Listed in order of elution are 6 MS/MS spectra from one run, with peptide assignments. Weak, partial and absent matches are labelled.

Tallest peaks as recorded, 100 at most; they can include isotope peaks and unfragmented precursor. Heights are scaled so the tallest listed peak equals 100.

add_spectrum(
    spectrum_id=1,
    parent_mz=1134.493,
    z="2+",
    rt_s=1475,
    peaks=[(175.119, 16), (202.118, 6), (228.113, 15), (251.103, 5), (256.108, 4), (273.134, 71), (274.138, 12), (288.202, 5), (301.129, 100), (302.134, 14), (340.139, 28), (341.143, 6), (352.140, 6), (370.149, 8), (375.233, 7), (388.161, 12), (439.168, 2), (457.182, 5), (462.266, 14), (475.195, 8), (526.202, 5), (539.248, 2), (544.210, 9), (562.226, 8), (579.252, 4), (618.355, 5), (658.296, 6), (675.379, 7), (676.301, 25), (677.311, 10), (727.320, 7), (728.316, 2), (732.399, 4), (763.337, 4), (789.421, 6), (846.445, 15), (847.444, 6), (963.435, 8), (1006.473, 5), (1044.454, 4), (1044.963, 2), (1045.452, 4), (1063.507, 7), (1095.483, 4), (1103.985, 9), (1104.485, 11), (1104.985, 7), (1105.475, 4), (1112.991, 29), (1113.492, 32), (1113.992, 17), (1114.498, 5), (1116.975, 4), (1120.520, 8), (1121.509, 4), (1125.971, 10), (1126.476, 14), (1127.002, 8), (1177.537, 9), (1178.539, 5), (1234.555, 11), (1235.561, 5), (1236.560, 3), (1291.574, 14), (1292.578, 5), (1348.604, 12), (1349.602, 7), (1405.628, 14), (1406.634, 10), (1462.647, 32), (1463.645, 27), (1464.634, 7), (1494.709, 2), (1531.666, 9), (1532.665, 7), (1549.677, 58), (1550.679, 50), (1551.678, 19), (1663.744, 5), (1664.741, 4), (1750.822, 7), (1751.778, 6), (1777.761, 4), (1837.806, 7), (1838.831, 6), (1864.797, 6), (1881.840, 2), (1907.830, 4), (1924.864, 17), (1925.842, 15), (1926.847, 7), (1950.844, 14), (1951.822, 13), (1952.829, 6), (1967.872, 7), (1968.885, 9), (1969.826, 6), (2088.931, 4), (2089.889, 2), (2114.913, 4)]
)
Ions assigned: 175.119 -> y1 +R | 288.202 -> y2 +L | 375.233 -> y3 +S | 462.266 -> y4 +S | 618.355 -> y6 +GV | 675.379 -> y7 +G | 732.399 -> y8 +G | 789.421 -> y9 +G | 846.445 -> y10 +G | 1006.473 -> y11 +C(cam) | 1063.507 -> y12 +G | 1120.520 -> y13 +G | 1177.537 -> y14 +G | 1234.555 -> y15 +G | 1291.574 -> y16 +G | 1348.604 -> y17 +G | 1405.628 -> y18 +G | 1462.647 -> y19 +G | 1549.677 -> y20 +S | 301.129 -> b2 +HY | 388.161 -> b3 +S | 475.195 -> b4 +S | 562.226 -> b5 +S | 1531.666 -> y20-H2O | 370.149 -> b3-H2O | 457.182 -> b4-H2O | 544.210 -> b5-H2O | 273.134 -> a2 | 251.103 -> int. YS | 274.138 -> int. VSS | 302.134 -> b2 13C | 847.444 -> y10 13C | 1178.539 -> y14 13C | 1235.561 -> y15 13C | 1236.560 -> y15 13C2 | 1292.578 -> y16 13C | 1349.602 -> y17 13C | 1406.634 -> y18 13C | 1463.645 -> y19 13C | 1532.665 -> y20-H2O 13C | 1550.679 -> y20 13C | 1551.678 -> y20 13C2
What it could be:
  HYSSSRSGGGGGGGGC(cam)GGGGGVSSLR isolated at M+1 (fairly confident, 90%)
Source protein: Keratin, type I cytoskeletal 10 (KRT10, P13645)

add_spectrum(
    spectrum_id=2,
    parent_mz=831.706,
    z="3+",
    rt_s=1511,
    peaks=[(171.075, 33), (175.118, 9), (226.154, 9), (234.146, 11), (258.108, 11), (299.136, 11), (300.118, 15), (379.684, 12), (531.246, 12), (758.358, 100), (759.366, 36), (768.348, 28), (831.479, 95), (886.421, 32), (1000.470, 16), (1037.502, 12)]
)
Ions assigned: 175.118 -> y1 +R | 758.358 -> y7 | 379.684 -> y7 2+ | 886.421 -> y9 +GA | 1000.470 -> y10 +N | 171.075 -> int. P(ox)G | 226.154 -> int. PK | 258.108 -> int. P(ox)GS | 299.136 -> int. P(ox)GQ | 300.118 -> int. GEP(ox) | 759.366 -> y7 13C
What it could be:
  GDAGPAGPKGEP(ox)GSP(ox)GENGAP(ox)GQMGPR (doubtful, 25%)

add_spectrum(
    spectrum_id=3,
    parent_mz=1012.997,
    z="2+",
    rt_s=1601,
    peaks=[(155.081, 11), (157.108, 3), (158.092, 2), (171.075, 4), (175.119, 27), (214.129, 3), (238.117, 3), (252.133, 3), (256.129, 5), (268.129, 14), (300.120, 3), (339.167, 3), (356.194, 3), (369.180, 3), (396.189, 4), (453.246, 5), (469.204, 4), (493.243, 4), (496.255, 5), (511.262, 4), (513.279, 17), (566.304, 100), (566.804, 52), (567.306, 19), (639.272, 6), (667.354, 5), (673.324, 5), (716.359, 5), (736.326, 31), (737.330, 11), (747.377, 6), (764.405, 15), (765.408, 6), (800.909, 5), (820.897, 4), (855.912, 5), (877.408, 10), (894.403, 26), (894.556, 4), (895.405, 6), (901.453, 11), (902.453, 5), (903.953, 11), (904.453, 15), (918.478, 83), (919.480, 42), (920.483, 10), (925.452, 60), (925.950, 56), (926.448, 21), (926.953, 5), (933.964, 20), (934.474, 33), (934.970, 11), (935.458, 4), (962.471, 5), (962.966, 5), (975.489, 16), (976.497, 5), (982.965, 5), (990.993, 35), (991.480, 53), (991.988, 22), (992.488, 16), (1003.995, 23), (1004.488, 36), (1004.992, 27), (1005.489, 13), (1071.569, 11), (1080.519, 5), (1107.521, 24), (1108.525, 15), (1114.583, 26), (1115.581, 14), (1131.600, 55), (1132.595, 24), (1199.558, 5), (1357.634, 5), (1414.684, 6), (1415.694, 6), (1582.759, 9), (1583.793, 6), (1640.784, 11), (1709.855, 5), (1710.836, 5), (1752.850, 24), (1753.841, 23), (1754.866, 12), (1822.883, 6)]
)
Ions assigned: 175.119 -> y1 +R | 513.279 -> y5 | 667.354 -> y7 +PG | 764.405 -> y8 +P | 918.478 -> y10 +PG | 1131.600 -> y12 +GR | 566.304 -> y12 2+ | 155.081 -> b2 +PG | 252.133 -> b3 +P | 493.243 -> b6 +PGS | 894.403 -> b10 | 1107.521 -> b12 +GR | 877.408 -> b20 2+ | 157.108 -> y1-H2O | 158.092 -> y1-NH3 | 496.255 -> y5-NH3 | 747.377 -> y8-NH3 | 901.453 -> y10-NH3 | 1114.583 -> y12-NH3 | 1003.995 -> precursor-H2O 2+ | 1004.488 -> precursor-NH3 2+ | 214.129 -> int. GR | 339.167 -> int. PPGS | 396.189 -> int. PGPSG | 566.804 -> y12 2+ 13C | 567.306 -> y12 2+ 13C2 | 765.408 -> y8 13C | 895.405 -> b10 13C | 902.453 -> y10-NH3 13C | 919.480 -> y10 13C | 920.483 -> y10 13C2 | 1004.992 -> precursor-NH3 2+ 13C | 1005.489 -> precursor-NH3 2+ 13C2 | 1108.525 -> b12 13C | 1115.581 -> y12-NH3 13C | 1132.595 -> y12 13C
What it could be:
  PGPPGSQGESGRPGPPGPSGPR (fairly confident, 90%)
Source protein: Collagen alpha-1(III) chain (COL3A1, P02461)

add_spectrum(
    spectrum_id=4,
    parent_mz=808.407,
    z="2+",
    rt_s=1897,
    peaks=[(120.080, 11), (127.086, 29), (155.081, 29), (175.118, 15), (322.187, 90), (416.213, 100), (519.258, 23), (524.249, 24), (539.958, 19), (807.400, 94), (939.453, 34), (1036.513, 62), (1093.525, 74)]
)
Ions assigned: 416.213 -> y4 | 939.453 -> y10 | 1036.513 -> y11 +P | 1093.525 -> y12 +G | 155.081 -> b2 +GP | 127.086 -> a2 | 524.249 -> int. P(ox)GPAGQ
What it could be:
  GPTGPIGPP(ox)GPAGQPGDK (doubtful, 35%)

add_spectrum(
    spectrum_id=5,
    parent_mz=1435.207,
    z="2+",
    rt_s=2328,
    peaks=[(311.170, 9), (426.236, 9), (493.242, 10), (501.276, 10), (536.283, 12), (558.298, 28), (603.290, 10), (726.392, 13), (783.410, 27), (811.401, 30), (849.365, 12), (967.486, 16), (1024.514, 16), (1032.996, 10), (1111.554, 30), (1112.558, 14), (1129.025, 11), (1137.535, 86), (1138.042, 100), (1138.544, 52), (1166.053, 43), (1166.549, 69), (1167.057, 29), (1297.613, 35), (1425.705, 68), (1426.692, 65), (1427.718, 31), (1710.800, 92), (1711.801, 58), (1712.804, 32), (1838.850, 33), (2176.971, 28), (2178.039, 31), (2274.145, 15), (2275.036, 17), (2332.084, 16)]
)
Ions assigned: 501.276 -> y5 | 558.298 -> y6 +G | 726.392 -> y8 +PA | 783.410 -> y9 +G | 967.486 -> y11 +PS | 1024.514 -> y12 +G | 1111.554 -> y13 +S | 1297.613 -> y15 +GE | 1425.705 -> y16 +K | 1710.800 -> y19 +P(ox)GD | 1838.850 -> y21 +GA | 1137.535 -> y26 2+ | 1166.053 -> y27 2+ +G | 426.236 -> b5 | 1129.025 -> y26-NH3 2+ | 311.170 -> b4-H2O | 493.242 -> int. PP(ox)GPAG | 1112.558 -> y13 13C | 1138.042 -> y26 2+ 13C | 1138.544 -> y26 2+ 13C2 | 1166.549 -> y27 2+ 13C | 1167.057 -> y27 2+ 13C2 | 1711.801 -> y19 13C | 1712.804 -> y19 13C2
What it could be:
  GLTGPIGPP(ox)GPAGAP(ox)GDKGESGPSGPAGPTGAR (doubtful, 35%)

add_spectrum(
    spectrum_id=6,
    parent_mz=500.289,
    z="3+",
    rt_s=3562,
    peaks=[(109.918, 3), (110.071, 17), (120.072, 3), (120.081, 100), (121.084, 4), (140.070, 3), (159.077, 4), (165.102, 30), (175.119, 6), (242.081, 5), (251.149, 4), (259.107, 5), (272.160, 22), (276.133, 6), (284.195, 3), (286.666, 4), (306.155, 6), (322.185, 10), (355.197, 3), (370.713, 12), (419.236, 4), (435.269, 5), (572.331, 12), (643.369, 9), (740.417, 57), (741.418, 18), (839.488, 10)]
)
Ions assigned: 175.119 -> y1 +R | 322.185 -> y2 +F | 435.269 -> y3 +I | 572.331 -> y4 +H | 286.666 -> y4 2+ | 643.369 -> y5 +A | 740.417 -> y6 +P | 370.713 -> y6 2+ | 839.488 -> y7 +V | 276.133 -> b2 +FQ | 259.107 -> b2-NH3 | 159.077 -> int. TG | 251.149 -> int. HI | 272.160 -> int. TGL | 284.195 -> int. GLL | 306.155 -> int. PAH | 419.236 -> int. PAHI | 110.071 -> H immonium | 120.081 -> F immonium | 121.084 -> F immonium 13C | 741.418 -> y6 13C
What it could be:
  FQTGLLVPAHIFR (confident, 99%)
Source protein: Fibulin-2 (FBLN2, P98095)

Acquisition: Sample source (organism): Homo sapiens. Experimental condition: material: skin, hip. Protein cleavage by trypsin. The spectra were recorded on LTQ Orbitrap Velos.